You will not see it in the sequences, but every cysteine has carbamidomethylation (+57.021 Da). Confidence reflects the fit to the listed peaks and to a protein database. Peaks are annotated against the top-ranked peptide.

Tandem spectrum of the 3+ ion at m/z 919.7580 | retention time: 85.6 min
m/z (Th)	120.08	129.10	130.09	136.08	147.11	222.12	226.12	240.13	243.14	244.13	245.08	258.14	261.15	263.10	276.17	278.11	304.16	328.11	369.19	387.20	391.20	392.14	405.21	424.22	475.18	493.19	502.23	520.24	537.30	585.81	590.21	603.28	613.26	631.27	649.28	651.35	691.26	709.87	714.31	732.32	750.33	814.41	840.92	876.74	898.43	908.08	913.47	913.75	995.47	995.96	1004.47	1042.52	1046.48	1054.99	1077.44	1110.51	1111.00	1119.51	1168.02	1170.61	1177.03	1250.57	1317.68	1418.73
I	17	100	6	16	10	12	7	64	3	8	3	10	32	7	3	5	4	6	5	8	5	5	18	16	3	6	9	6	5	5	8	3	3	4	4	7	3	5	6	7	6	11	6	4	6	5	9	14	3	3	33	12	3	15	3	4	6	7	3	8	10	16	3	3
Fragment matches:
F immonium: 120.08
y1-H2O: 129.10
y1-NH3: 130.09
Y immonium: 136.08
y1: 147.11
b2-H2O: 240.13
y2-H2O: 243.14
y2-NH3: 244.13
int. DE: 245.08
b2: 258.14
y2: 261.15
int. FD: 263.10
int. KF: 276.17
int. YN: 278.11
int. PDD: 328.11
b3-H2O: 387.20
int. KFD: 391.20
int. FDE: 392.14
b3: 405.21
y3: 424.22
int. PDDF: 475.18
int. FDET: 493.19
b4-H2O: 502.23
b4: 520.24
y4: 537.30
y9^2+: 585.81
int. PDDFD: 590.21
b5-H2O: 631.27
b5: 649.28
y5: 651.35
int. PDDFDT: 691.26
y11^2+: 709.87
b6-H2O: 732.32
b6: 750.33
y6: 814.41
y13^2+: 840.92
y21^3+: 876.74
y14^2+: 898.43
y7: 913.47
parent-H2O^3+: 913.75
y16-H2O^2+: 995.47
y16-NH3^2+: 995.96
y16^2+: 1004.47
y8: 1042.52
y17-NH3^2+: 1046.48
y17^2+: 1054.99
b9: 1077.44
y18-H2O^2+: 1110.51
y18^2+: 1119.51
y19-H2O^2+: 1168.02
y9: 1170.61
y19^2+: 1177.03
y20^2+: 1250.57
y10: 1317.68
y11: 1418.73
Rank 1: EKFDETPDDFDTFKEVYNLYNK
Posterior probability: 0.99
Competing matches: none
Precursor error: +1.0 ppm
Intensity explained: 92%
Cleavages seen: 19 of 21
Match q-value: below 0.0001
Precursor neutral mass: 2756.252 Da

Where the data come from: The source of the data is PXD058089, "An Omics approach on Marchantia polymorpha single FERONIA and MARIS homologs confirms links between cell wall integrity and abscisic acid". The biological source of the sample is Marchantia polymorpha. Experimental condition: run type: fraction series; material: thallus with rhizoids; pooled conditions: Tak-1, Tak-2, Mpfer-1, Mpmri-1; extract: strong cation exchange fractionation; fraction: SCX fraction 8. The proteins were cleaved with trypsin. How were the spectra acquired? On Q Exactive Plus, using HCD.